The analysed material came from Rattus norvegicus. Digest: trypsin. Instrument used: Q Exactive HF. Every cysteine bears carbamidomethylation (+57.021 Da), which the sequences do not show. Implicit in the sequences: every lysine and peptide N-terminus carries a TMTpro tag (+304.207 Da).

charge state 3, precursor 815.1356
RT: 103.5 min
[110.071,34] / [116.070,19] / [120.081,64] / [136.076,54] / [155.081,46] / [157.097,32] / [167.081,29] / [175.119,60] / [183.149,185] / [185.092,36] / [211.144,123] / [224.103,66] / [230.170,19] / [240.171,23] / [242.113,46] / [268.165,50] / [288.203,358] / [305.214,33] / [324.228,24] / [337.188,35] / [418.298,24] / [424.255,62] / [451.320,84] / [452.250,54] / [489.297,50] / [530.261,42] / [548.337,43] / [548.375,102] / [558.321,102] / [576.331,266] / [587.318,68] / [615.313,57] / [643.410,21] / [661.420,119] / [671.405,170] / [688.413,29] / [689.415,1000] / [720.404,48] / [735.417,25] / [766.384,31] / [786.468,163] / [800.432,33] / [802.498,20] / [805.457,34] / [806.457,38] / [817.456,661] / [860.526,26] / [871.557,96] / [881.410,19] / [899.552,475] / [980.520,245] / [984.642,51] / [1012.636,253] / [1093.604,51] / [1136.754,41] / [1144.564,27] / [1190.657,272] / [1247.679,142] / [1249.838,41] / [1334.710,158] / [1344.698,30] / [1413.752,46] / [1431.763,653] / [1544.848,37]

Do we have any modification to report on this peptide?
No modifications to list.

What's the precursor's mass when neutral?
It is 2442.385 Da, since (m/z − 1.00728) × 3 gives that value.

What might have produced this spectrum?
  PSSLPILPSGPIYPGLFDIR [confident]

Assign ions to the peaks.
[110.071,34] ? / [116.070,19] ? / [120.081,64] imm(F) / [136.076,54] imm(Y) / [155.081,46] internal-GP / [157.097,32] internal-PS-CO / [167.081,29] internal-PS-H2O / [175.119,60] y1 / [183.149,185] internal-LP-CO / [185.092,36] internal-PS / [211.144,123] internal-LP / [224.103,66] internal-PSG-H2O / [230.170,19] ? / [240.171,23] ? / [242.113,46] internal-PSG / [268.165,50] internal-GPI / [288.203,358] y2 / [305.214,33] whole tag / [324.228,24] internal-LPI / [337.188,35] ? / [418.298,24] ? / [424.255,62] ? / [451.320,84] ? / [452.250,54] internal-PSGPI / [489.297,50] b2 / [530.261,42] internal-PGLFD / [548.337,43] a3 / [548.375,102] ? / [558.321,102] b3-H2O / [576.331,266] b3 / [587.318,68] y10-NH3²⁺ / [615.313,57] internal-PSGPIY / [643.410,21] ? / [661.420,119] a4 / [671.405,170] b4-H2O / [688.413,29] ? / [689.415,1000] b4 / [720.404,48] y6 / [735.417,25] ? / [766.384,31] ? / [786.468,163] b5 / [800.432,33] y7-NH3 / [802.498,20] ? / [805.457,34] ? / [806.457,38] ? / [817.456,661] y7 / [860.526,26] ? / [871.557,96] a6 / [881.410,19] ? / [899.552,475] b6 / [980.520,245] y8 / [984.642,51] a7 / [1012.636,253] b7 / [1093.604,51] y9 / [1136.754,41] ? / [1144.564,27] ? / [1190.657,272] y10 / [1247.679,142] y11 / [1249.838,41] ? / [1334.710,158] y12 / [1344.698,30] ? / [1413.752,46] y13-H2O / [1431.763,653] y13 / [1544.848,37] y14

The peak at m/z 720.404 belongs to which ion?
The signal at m/z 720.404 corresponds to y6, namely the last 6 residues (GLFDIR), charge 1+.

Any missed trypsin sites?
Count: 0.

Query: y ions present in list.
y1, y2, y6, y7, y8, y9, y10, y11, y12, y13 and y14.